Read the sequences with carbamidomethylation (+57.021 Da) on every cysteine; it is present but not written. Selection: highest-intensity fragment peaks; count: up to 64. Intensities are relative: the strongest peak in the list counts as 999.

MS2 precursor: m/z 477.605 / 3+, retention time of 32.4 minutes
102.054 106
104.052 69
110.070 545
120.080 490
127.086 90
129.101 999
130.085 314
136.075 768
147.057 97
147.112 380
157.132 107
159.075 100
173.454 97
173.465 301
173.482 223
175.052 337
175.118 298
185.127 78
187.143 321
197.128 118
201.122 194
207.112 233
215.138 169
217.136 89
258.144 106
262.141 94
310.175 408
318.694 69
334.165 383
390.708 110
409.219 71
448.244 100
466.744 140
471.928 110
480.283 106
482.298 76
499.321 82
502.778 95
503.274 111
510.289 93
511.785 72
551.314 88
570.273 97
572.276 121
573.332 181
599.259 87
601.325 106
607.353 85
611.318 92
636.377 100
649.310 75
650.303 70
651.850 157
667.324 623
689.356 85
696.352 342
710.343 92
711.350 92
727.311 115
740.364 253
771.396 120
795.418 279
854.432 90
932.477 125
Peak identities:
| m/z | ion |
|---|---|
| 147.112 | y1 +K |
| 310.175 | y2 +Y |
| 510.289 | y4 +TV |
| 696.352 | y6 +GE |
| 795.418 | y7 +V |
| 932.477 | y8 +H |
| 466.744 | y8^2 |
| 601.325 | y11^2 +GVL |
| 651.850 | y12^2 +T |
| 499.321 | b5 |
| 636.377 | b6 +H |
| 318.694 | b6^2 |
| 511.785 | b10^2 |
| 129.101 | y1-H2O |
| 130.085 | y1-NH3 |
| 482.298 | b5-NH3 |
| 502.778 | b10-H2O^2 |
| 503.274 | b10-NH3^2 |
| 471.928 | precursor-NH3^3 |
| 258.144 | internal TGV |
| 102.054 | imm(E) |
| 110.070 | imm(H) |
| 136.075 | imm(Y) |
Interpretation: KTGVLHVGETVYK
Confidence in the match: 99%
Modified residues: none; Formula: C65H107N17O19; Calculated monoisotopic mass: 1429.7929 Da; Intensity explained: 46%; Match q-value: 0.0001; Precursor neutral mass: 1429.793 Da

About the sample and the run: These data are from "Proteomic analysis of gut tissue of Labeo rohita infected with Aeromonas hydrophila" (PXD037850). The sample material stems from Labeo rohita. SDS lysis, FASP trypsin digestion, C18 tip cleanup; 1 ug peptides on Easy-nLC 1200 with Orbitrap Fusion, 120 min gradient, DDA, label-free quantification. Recorded for this sample: material: intestine tissue; treatment: vehicle (PBS injection); time: 48 hours post infection. Cleavage enzyme: trypsin. Acquired on Orbitrap Fusion with HCD.